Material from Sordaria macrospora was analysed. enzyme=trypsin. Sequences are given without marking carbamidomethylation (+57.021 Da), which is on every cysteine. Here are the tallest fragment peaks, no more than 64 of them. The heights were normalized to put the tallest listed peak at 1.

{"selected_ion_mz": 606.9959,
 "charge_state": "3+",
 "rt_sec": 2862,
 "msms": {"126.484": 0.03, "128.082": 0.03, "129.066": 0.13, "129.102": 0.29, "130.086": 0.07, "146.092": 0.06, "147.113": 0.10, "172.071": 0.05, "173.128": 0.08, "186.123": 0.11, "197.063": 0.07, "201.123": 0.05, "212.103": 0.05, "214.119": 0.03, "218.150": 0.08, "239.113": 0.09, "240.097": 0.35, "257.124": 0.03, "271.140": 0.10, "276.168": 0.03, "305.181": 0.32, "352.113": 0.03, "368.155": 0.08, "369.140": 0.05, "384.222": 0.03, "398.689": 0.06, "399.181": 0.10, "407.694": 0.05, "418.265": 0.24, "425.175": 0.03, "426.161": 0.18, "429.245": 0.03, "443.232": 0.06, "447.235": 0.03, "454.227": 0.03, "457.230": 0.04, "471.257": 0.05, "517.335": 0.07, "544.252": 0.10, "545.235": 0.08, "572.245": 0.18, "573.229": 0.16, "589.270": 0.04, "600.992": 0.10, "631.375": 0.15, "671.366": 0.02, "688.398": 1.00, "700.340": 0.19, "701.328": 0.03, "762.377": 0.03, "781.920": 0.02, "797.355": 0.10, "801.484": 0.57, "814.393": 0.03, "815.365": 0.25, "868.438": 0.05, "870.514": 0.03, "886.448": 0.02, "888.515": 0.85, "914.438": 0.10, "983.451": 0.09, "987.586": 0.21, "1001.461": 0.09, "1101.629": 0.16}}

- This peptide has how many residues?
  The peptide is 17 residues long.

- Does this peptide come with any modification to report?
  No, none to report.

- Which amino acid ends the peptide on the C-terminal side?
  K, lysine.

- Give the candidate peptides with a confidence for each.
  QQEGFKNVSLGNVLSAK (confidence 0.99)

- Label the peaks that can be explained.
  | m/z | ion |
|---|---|
| 129.102 | y1-18 |
| 130.086 | y1-17 |
| 147.113 | y1 |
| 172.071 | internal GN |
| 186.123 | internal NV-28 |
| 201.123 | y2-17 |
| 214.119 | internal NV |
| 218.150 | y2 |
| 239.113 | b2-18 |
| 240.097 | b2-17 |
| 257.124 | b2 |
| 271.140 | internal GNV |
| 305.181 | y3 |
| 368.155 | b3-18 |
| 369.140 | b3-17 |
| 384.222 | internal LGNV |
| 407.694 | b7-18^2 |
| 418.265 | y4 |
| 425.175 | b4-18 |
| 426.161 | b4-17 |
| 429.245 | internal KNVS |
| 447.235 | internal GFKN |
| 457.230 | b8-18^2 |
| 517.335 | y5 |
| 572.245 | b5-18 |
| 573.229 | b5-17 |
| 600.992 | parent-18^3 |
| 631.375 | y6 |
| 671.366 | y7-17 |
| 688.398 | y7 |
| 700.340 | b6-18 |
| 701.328 | b6-17 |
| 801.484 | y8 |
| 814.393 | b7-18 |
| 815.365 | b7-17 |
| 870.514 | y9-18 |
| 888.515 | y9 |
| 914.438 | b8-17 |
| 987.586 | y10 |
| 1001.461 | b9-17 |
| 1101.629 | y11 |

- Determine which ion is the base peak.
  The signal at m/z 688.398 is annotated y7: the last 7 residues (GNVLSAK), charge 1+.

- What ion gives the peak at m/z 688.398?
  mz=688.398; ion=y7; description=the last 7 residues (GNVLSAK), charge 1+

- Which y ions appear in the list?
  y1, y2, y3, y4, y5, y6, y7, y8, y9, y10 and y11.

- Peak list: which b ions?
  b2.